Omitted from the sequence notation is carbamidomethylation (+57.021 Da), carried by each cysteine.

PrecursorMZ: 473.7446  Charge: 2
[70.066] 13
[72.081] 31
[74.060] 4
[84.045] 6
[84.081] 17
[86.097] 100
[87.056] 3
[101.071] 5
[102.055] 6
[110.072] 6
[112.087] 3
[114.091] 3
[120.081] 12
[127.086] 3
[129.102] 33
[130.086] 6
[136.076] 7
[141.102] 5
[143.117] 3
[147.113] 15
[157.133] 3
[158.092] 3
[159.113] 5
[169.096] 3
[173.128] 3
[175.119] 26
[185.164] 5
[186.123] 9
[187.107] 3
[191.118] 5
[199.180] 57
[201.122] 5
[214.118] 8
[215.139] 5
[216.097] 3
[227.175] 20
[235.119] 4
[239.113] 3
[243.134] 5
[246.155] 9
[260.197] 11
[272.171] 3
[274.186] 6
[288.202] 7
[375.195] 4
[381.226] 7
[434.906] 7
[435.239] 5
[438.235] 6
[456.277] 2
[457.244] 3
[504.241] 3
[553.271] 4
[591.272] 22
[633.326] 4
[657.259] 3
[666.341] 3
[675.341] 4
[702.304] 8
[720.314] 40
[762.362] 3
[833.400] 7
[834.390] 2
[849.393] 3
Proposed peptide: LLESEEAR [0.99]
Mods: none | Formula: C39H67N11O16 | Mass error: -2.2 ppm | Intensity explained: 51% | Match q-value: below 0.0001 | Order not shown by the fragments: none
Assignments: 84.045 [Imm-E-H2O]; 86.097 [Imm-L/I]; 102.055 [Imm-E]; 112.087 [Imm-R-NH3]; 158.092 [y1-NH3]; 175.119 [y1]; 199.180 [a2]; 215.139 [internal LE-CO]; 227.175 [b2]; 243.134 [internal LE]; 246.155 [y2]; 375.195 [y3]; 504.241 [y4]; 591.272 [y5]; 702.304 [y6-H2O]; 720.314 [y6]; 833.400 [y7]

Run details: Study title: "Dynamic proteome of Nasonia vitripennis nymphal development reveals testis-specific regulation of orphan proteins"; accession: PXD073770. The specimen is from Nasonia vitripennis. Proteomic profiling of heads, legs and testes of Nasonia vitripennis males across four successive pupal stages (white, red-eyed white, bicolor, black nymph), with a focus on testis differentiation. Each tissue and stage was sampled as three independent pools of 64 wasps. Proteins were subjected to digestion with trypsin. Data were collected on Q Exactive HF.